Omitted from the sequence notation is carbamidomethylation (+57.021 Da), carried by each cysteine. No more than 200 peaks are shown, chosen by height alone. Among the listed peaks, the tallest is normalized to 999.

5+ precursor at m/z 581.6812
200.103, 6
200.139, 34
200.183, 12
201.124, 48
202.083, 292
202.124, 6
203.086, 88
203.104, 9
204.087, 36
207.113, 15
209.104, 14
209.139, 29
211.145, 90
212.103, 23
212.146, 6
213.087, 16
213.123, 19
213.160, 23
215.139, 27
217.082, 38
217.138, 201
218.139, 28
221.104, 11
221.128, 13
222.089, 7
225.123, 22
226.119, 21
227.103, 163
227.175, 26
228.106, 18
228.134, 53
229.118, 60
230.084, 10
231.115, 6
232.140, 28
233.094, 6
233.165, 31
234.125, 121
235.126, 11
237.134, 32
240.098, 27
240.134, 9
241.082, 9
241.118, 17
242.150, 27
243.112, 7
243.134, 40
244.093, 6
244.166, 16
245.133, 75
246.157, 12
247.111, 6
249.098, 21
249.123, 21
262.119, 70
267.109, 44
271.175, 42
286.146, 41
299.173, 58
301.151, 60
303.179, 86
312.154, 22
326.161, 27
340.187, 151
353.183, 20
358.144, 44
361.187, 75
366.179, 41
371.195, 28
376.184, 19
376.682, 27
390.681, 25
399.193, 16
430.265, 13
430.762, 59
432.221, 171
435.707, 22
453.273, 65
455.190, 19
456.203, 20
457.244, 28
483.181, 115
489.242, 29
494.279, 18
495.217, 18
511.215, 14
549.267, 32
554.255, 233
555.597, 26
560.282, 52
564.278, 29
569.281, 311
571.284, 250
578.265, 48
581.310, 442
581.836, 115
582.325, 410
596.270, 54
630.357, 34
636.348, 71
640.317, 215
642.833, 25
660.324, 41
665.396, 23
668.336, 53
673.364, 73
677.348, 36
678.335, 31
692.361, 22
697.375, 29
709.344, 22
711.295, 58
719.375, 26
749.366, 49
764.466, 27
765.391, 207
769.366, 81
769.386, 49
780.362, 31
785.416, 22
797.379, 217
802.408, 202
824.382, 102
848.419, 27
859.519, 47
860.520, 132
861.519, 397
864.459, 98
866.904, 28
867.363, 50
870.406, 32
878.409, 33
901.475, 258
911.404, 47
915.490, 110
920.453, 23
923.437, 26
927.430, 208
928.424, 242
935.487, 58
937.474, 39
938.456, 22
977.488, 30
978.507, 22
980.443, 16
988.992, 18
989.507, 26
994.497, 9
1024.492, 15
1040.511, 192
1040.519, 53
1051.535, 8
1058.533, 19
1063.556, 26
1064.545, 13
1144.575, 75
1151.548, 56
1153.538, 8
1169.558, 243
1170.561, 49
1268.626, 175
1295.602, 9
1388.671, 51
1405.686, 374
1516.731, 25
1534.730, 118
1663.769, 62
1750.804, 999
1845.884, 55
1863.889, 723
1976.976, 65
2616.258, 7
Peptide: AKEQNPEMIISEEHVELGTEAHEAGR, probability 0.99
PTMs: none | Elemental formula: C121H194N36O45S | Precursor error: -0.8 ppm | Intensity explained: 54% | Bonds covered: 22 of 25 | Protein: PRC-barrel domain protein (SRIMR7_11620, A0ABY3YY85) | Location: 171-196 | Observed mass: 2903.370 Da | Order not fixed by the main ion series: A1-K2, E3-Q4, G25-R26
Fragment matches: 232.140 [y2]; 303.179 [y3]; 432.221 [y4]; 569.281 [y5]; 640.317 [y6]; 769.366 [y7]; 870.406 [y8]; 435.707 [y8^2]; 927.430 [y9]; 1040.511 [y10]; 1169.558 [y11]; 1268.626 [y12]; 1405.686 [y13]; 1534.730 [y14]; 1663.769 [y15]; 1750.804 [y16]; 1863.889 [y17]; 1976.976 [y18]; 988.992 [y18^2]; 200.139 [b2]; 457.244 [b4]; 571.284 [b5]; 286.146 [b5^2]; 668.336 [b6]; 797.379 [b7]; 399.193 [b7^2]; 928.424 [b8]; 1151.548 [y11-H2O]; 1388.671 [y13-NH3]; 1516.731 [y14-H2O]; 866.904 [y16-H2O^2]; 1845.884 [y17-H2O]; 923.437 [y17-H2O^2]; 312.154 [b3-NH3]; 554.255 [b5-NH3]; 326.161 [b6-NH3^2]; 780.362 [b7-NH3]; 390.681 [b7-NH3^2]; 911.404 [b8-NH3]; 456.203 [b8-NH3^2]; 769.386 [a7]; 201.124 [internal IS]; 209.104 [internal AH]; 209.139 [internal HV-CO]; 212.103 [internal NP]; 215.139 [internal EL-CO]; 217.082 [internal SE]; 217.138 [internal MI-CO]; 225.123 [internal EL-H2O]; 227.103 [internal PE]; 227.175 [internal II]; 229.118 [internal VE]; 237.134 [internal HV]; 243.134 [internal EL]; 245.133 [internal MI]; 249.098 [internal EH-H2O]; 267.109 [internal EH]; 358.144 [internal PEM]; 366.179 [internal EHV]; 483.181 [internal SEEH]; 218.139 [internal MI-CO iso1]; 228.106 [internal PE iso1]; 1170.561 [y11 iso1]

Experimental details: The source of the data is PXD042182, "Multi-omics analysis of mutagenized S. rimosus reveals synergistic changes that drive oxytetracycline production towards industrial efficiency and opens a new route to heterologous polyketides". Source species: Streptomyces rimosus subsp. rimosus. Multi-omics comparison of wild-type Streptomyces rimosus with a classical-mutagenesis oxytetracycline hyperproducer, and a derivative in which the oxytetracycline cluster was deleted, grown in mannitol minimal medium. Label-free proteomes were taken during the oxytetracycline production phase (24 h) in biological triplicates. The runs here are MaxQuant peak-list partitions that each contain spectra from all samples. Recorded for this sample: material: cells. Enzyme used for proteolysis: trypsin. Mass spectrometer used: Q Exactive HF. Fragment m/z values are singly charged equivalents where a charge could be assigned, and as recorded otherwise.